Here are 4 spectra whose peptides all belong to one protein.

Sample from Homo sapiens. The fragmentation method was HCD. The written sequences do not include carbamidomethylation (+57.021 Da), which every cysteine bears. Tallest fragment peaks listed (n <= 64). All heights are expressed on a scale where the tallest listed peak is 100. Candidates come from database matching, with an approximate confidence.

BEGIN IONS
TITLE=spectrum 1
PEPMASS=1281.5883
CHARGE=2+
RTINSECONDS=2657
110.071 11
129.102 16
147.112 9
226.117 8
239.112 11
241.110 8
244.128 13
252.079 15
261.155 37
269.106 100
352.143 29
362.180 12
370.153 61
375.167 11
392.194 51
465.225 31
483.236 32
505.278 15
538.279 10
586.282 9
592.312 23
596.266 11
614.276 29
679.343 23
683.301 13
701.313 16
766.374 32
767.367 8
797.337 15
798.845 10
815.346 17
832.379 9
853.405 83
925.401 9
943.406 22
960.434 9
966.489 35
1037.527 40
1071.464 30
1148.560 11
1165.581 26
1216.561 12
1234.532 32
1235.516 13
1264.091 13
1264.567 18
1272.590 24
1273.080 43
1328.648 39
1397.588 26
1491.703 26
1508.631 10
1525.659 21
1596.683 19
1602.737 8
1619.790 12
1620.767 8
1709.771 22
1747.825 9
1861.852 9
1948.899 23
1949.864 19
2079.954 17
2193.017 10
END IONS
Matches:
1) MHTLMSNQQYYQALSSSSIMNK: 99%
Fragment assignments: 110.071 is immonium H, 129.102 is y1-H2O, 147.112 is y1, 239.112 is internal HT, 241.110 is a2, 244.128 is y2-NH3, 261.155 is y2, 269.106 is b2, 352.143 is b3-H2O, 370.153 is b3, 375.167 is y3-NH3, 392.194 is y3, 465.225 is b4-H2O, 483.236 is b4, 505.278 is y4, 586.282 is a5, 592.312 is y5, 596.266 is b5-H2O, 614.276 is b5, 679.343 is y6, 683.301 is b6-H2O, 701.313 is b6, 766.374 is y7, 797.337 is b7-H2O, 798.845 is b13++, 815.346 is b7, 853.405 is y8, 925.401 is b8-H2O, 943.406 is b8, 966.489 is y9, 1037.527 is y10, 1071.464 is b9, 1148.560 is y11-NH3, 1165.581 is y11, 1234.532 is b10, 1272.590 is precursor-H2O++, 1273.080 is precursor-NH3++, 1328.648 is y12, 1397.588 is b11, 1491.703 is y13, 1508.631 is b12-NH3, 1525.659 is b12, 1596.683 is b13, 1602.737 is y14-NH3, 1619.790 is y14, 1709.771 is b14, 1747.825 is y15, 1861.852 is y16, 1948.899 is y17, 2079.954 is y18, 2193.017 is y19

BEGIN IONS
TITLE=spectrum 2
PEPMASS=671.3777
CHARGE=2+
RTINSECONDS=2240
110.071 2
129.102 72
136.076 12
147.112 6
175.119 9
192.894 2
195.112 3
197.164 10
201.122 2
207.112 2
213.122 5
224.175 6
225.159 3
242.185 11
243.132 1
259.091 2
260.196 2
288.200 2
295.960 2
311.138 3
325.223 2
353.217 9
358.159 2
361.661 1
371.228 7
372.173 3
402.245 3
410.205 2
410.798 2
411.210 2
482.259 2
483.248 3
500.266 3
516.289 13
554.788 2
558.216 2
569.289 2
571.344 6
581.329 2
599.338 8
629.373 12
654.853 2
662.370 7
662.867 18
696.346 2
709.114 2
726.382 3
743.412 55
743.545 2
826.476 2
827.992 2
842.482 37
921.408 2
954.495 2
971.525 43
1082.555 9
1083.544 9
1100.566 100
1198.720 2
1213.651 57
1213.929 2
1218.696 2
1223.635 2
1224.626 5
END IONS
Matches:
1) KLEEVNLNNIR: 99%
Fragment assignments: 175.119 is y1, 224.175 is b2-H2O, 225.159 is b2-NH3, 242.185 is b2, 243.132 is internal LE, 259.091 is internal EE, 288.200 is y2, 353.217 is b3-H2O, 358.159 is internal EEV, 371.228 is b3, 372.173 is internal LEE, 402.245 is y3, 482.259 is b4-H2O, 483.248 is b4-NH3, 500.266 is b4, 516.289 is y4, 571.344 is a5, 581.329 is b5-H2O, 599.338 is b5, 629.373 is y5, 662.370 is precursor-H2O++, 662.867 is precursor-NH3++, 726.382 is y6-NH3, 743.412 is y6, 842.482 is y7, 954.495 is y8-NH3, 971.525 is y8, 1082.555 is y9-H2O, 1083.544 is y9-NH3, 1100.566 is y9, 1213.651 is y10

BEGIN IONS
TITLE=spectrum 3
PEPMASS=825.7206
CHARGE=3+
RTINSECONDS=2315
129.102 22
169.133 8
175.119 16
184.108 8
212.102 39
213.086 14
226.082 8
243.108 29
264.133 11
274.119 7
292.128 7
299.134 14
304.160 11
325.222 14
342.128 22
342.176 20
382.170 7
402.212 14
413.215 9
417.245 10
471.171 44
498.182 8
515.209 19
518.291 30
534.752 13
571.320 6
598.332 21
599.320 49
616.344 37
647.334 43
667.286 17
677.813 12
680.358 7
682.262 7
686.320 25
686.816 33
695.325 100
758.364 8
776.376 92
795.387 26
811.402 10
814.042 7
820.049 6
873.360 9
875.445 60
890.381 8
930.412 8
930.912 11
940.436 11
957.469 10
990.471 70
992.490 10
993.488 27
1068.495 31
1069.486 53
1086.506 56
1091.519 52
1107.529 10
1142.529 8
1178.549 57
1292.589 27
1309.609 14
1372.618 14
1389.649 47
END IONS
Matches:
1) QYKPVPDEEPNSTDVEETLER: 99%
Fragment assignments: 175.119 is y1, 184.108 is internal PN-CO, 212.102 is internal PN, 213.086 is internal PD, 264.133 is a2, 274.119 is b2-H2O, 292.128 is b2, 299.134 is internal PNS, 304.160 is y2, 325.222 is internal KPV, 342.128 is internal PDE, 402.212 is b3-H2O, 417.245 is y3, 471.171 is internal PDEE, 515.209 is internal PNSTD, 518.291 is y4, 534.752 is b9-H2O++, 598.332 is b5-H2O, 599.320 is b5-NH3, 616.344 is b5, 647.334 is y5, 682.262 is internal PDEEPN, 686.320 is y12-H2O++, 686.816 is y12-NH3++, 695.325 is y12++, 758.364 is y6-H2O, 776.376 is y6, 811.402 is b7-NH3, 820.049 is precursor-NH3+++, 873.360 is y15-NH3++, 875.445 is y7, 930.412 is y16++, 930.912 is y16++ 13C, 940.436 is b8-NH3, 957.469 is b8, 990.471 is y8, 1068.495 is b9-H2O, 1069.486 is b9-NH3, 1086.506 is b9, 1091.519 is y9, 1178.549 is y10, 1292.589 is y11, 1372.618 is y12-NH3, 1389.649 is y12

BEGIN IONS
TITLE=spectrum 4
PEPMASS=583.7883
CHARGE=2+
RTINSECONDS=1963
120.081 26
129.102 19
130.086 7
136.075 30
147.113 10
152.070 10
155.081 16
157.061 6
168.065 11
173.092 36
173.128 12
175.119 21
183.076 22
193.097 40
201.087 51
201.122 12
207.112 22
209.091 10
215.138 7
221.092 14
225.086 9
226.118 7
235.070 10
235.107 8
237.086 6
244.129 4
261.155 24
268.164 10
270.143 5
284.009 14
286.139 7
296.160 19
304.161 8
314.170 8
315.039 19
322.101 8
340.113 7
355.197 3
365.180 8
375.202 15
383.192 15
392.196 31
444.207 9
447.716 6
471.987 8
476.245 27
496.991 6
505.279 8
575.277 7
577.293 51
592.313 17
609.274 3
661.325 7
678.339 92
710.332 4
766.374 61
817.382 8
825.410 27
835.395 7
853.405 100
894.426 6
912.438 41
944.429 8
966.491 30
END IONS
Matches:
1) Q[+0.9840]ALSSSSIMNK: 99%
Fragment assignments: 129.102 is y1-H2O, 130.086 is y1-NH3, 147.113 is y1, 173.092 is a2, 183.076 is b2-H2O, 201.087 is b2, 244.129 is y2-NH3, 261.155 is y2, 296.160 is b3-H2O, 314.170 is b3, 383.192 is b4-H2O, 392.196 is y3, 505.279 is y4, 592.313 is y5, 766.374 is y7, 835.395 is y8-H2O, 853.405 is y8, 966.491 is y9

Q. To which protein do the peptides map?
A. Tropomodulin-1 (TMOD1, P28289).

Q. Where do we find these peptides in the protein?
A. MHTLMSNQQYYQALSSSSIMNK (137-158), QALSSSSIMNK (148-158), QYKPVPDEEPNSTDVEETLER (169-189), KLEEVNLNNIR (196-206).

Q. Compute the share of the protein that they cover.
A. Out of 359 residues, 54; that is 15%.